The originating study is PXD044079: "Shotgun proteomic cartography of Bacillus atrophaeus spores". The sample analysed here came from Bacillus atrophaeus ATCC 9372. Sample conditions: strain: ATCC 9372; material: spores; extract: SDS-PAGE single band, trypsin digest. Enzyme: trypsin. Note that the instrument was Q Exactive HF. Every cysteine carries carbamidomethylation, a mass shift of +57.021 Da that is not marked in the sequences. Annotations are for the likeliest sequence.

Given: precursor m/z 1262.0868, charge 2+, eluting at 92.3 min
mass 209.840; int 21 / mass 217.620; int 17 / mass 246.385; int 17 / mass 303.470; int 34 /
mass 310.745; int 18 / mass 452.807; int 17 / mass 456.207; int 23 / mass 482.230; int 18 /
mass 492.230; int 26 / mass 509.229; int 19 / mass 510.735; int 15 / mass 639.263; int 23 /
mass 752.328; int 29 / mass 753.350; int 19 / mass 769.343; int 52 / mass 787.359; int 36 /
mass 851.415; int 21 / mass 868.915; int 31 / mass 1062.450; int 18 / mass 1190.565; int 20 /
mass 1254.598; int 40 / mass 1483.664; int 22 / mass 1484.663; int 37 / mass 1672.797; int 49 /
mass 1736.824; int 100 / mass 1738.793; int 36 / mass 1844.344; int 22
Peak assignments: 492.230 = y4, 639.263 = y5, 851.415 = y7, 1254.598 = y12, 1483.664 = y14, 1736.824 = y17, 868.915 = y17^2, 787.359 = b9, 456.207 = b5-H2O, 769.343 = b9-H2O, 1484.663 = y14 isotope
Potential peptides:
1. EGSVTAGNAPGVNDGAGAFVLM(ox)SEEK (prob. 0.60)
2. something else (prob. 0.40)